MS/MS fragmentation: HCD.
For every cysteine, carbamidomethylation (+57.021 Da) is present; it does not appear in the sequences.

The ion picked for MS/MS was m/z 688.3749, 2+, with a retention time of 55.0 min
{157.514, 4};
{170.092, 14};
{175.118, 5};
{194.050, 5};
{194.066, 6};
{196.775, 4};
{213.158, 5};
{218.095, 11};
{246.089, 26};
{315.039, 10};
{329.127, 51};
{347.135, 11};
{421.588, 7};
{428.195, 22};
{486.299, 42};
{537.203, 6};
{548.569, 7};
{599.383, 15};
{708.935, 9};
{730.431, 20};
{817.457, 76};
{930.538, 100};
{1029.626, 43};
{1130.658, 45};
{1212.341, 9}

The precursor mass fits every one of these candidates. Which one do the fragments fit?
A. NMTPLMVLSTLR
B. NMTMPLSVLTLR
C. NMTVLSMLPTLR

Answer: C
The matched b and y ions number 5 for A, 5 for B and 10 for C.

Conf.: confident, 99%
Fragment matches: 175.118 y1, 213.158 int(VL), 218.095 a2, 246.089 b2, 329.127 b3-H2O, 347.135 b3, 428.195 b4-H2O, 486.299 y4, 599.383 y5, 730.431 y6, 817.457 y7, 930.538 y8, 1029.626 y9, 1130.658 y10